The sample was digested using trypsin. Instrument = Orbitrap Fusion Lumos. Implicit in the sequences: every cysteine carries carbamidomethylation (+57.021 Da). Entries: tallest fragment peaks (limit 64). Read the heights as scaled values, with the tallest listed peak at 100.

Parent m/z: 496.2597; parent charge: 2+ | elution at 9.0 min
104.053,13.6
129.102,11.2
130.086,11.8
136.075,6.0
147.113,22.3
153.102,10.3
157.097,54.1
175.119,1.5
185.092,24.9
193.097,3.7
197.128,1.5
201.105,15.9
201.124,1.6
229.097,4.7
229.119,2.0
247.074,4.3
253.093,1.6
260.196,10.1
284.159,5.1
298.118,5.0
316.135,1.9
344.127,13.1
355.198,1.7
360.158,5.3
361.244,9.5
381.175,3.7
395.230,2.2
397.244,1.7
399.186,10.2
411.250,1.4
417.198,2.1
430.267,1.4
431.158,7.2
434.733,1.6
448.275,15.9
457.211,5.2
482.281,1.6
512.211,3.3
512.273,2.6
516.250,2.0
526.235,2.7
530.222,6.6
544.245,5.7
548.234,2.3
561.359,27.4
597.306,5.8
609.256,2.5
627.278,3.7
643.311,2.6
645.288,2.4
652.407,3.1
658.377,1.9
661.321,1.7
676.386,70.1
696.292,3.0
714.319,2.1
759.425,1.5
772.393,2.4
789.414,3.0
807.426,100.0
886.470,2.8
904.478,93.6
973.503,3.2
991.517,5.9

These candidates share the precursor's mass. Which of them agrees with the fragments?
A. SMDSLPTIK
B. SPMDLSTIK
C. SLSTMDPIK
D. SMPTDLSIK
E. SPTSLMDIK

Choice B, SPMDLSTIK. Matched b and y ions by option: 4 for A, 12 for B, 4 for C, 6 for D and 5 for E.

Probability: 0.99
Assignments:
y7: 807.426
y8: 904.478
y6: 676.386
a2: 157.097
y5: 561.359
b2: 185.092
y1: 147.113
y4: 448.275
Imm-M: 104.053
int(PMD): 344.127
y1-NH3: 130.086
y1-H2O: 129.102
y2: 260.196
y3: 361.244
b4: 431.158
p: 991.517
b5: 544.245
int(MDL): 360.158
int(PMDL): 457.211
b3-H2O: 298.118
int(MD): 247.074
y7-H2O: 789.414
y8-H2O: 886.470
b5-H2O: 526.235
int(PMDLST): 645.288
int(DLST): 417.198
int(DL): 229.119
a5: 516.250
b3: 316.135
y6-H2O: 658.377
int(LS): 201.124
y4-H2O: 430.267